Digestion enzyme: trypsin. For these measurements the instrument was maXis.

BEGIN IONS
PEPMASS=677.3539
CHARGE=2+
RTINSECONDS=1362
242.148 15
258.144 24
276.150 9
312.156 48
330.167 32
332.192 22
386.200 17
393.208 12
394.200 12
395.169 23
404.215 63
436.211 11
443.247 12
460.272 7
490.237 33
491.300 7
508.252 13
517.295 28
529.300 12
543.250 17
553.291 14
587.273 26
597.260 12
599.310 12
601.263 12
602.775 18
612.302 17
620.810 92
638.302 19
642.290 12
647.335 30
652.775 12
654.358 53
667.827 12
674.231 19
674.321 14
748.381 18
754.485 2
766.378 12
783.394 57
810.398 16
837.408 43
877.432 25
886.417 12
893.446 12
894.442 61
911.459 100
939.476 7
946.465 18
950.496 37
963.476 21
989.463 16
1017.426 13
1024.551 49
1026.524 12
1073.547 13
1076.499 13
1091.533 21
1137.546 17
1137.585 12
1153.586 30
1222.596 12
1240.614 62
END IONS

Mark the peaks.
int LQ (242.148) | y2-H2O (258.144) | b3-H2O (312.156) | b3 (330.167) | y3-H2O (386.200) | int QEH (395.169) | y3 (404.215) | b4 (443.247) | int LQEH (508.252) | y4 (517.295) | b5-H2O (553.291) | y10-NH3++ (612.302) | y10++ (620.810) | y5 (654.358) | y6-NH3 (766.378) | y6 (783.394) | b7 (837.408) | y7-H2O (893.446) | y7-NH3 (894.442) | y7 (911.459) | b8 (950.496) | y8 (1024.551) | y9 (1153.586) | y10-H2O (1222.596) | y10 (1240.614)

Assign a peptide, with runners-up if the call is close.
ISELQEHIQEK (99%)